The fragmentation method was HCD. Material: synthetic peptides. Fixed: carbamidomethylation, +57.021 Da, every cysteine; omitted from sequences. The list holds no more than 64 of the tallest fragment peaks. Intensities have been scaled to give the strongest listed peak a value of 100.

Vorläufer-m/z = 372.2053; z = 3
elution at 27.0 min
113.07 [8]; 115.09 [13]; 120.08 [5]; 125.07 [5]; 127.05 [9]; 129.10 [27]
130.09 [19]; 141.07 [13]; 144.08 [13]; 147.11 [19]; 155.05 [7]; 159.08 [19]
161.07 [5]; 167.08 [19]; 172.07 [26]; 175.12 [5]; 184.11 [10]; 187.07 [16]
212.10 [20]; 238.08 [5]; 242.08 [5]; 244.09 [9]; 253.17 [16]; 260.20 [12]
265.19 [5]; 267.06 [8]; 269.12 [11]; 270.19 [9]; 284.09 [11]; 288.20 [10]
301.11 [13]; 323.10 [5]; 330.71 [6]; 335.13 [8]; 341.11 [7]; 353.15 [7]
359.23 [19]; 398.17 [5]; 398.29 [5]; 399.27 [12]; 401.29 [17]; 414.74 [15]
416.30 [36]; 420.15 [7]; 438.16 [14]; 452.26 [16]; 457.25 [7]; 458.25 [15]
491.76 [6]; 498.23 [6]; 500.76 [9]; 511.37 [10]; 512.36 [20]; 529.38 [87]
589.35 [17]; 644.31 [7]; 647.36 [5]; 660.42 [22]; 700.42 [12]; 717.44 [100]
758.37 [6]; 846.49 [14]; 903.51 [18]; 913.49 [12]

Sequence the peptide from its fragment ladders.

The precursor appears at m/z 372.2053 with charge 3+; its neutral mass is 1113.594 Da.

y fragments, read from the C-terminus, starting with one water and one proton (19.018):
y1 147.11: +128.09 = K
y2 260.20: +113.09 = L/I
y3 416.30: +156.10 = R
y4 529.38: +113.08 = L/I
y5 660.42: +131.04 = M
y6 717.44: +57.02 = G
y7 846.49: +129.05 = E
y8 903.51: +57.02 = G
Last y -> MH+ (whole peptide): 211.09 = a gap (could be N + P, in either order)

b ladder from the N-terminus, baseline proton = 1.007:
b2 212.10: +211.09 = a gap (could be N + P, in either order)
b3 269.12: +57.02 = G
b4 398.17: +129.05 = E

Partial sequence: {211.09}GEGMLRLK. I and L are not distinguished.

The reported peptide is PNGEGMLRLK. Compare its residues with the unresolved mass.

Gap 211.09 -> PN (211.096)
Its calculated mass is 1113.596 Da, and the precursor gives 1113.594.

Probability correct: 99%
Fragment ions: 147.11 = y1; 260.20 = y2; 416.30 = y3; 529.38 = y4; 265.19 = y4++; 660.42 = y5; 330.71 = y5++; 717.44 = y6; 359.23 = y6++; 846.49 = y7; 903.51 = y8; 452.26 = y8++; 212.10 = b2; 269.12 = b3; 398.17 = b4; 129.10 = y1-H2O; 130.09 = y1-NH3; 398.29 = y3-H2O; 399.27 = y3-NH3; 511.37 = y4-H2O; 512.36 = y4-NH3; 700.42 = y6-NH3; 414.74 = y7-H2O++; 500.76 = y9-NH3++; 438.16 = b5-NH3; 184.11 = a2; 144.08 = internal NG-CO; 159.08 = internal GE-CO; 172.07 = internal NG; 187.07 = internal GE; 244.09 = internal GEG; 270.19 = internal LR; 301.11 = internal NGE; 458.25 = internal GMLR